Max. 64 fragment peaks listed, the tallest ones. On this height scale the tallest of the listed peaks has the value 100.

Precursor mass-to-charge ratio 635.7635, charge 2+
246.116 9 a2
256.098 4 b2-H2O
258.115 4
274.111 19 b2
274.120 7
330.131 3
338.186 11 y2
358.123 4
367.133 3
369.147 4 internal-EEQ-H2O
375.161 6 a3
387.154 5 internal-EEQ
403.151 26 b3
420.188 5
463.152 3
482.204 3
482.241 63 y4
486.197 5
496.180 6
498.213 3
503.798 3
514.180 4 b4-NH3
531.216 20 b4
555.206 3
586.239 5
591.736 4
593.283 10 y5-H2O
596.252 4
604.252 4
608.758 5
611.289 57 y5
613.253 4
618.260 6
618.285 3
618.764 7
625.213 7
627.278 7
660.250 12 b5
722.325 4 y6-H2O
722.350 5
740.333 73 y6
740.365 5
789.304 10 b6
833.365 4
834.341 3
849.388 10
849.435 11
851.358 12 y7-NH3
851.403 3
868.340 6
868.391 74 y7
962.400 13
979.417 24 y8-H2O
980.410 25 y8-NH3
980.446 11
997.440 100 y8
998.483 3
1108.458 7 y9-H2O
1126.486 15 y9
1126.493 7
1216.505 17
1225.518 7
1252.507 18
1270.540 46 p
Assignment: [Carbamidomethyl]-SEEQEEGSYR
Estimated probability: 85%
Not ruled out: anything else, probability 15%
Precursor error: +1.2 ppm | Protein match: Uncharacterized protein At5g39570 (At5g39570, Q9FKA5) | Organism: Arabidopsis thaliana | Measured neutral mass: 1269.512 Da | Order not fixed by the main ion series: G7-S8, Y9-R10

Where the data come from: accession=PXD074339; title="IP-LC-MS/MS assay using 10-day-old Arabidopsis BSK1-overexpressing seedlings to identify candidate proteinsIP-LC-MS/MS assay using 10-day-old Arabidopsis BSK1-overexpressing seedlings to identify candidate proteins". The sample derives from Arabidopsis thaliana. The digestion used trypsin. The instrument was timsTOF Pro, and the fragmentation method was CID.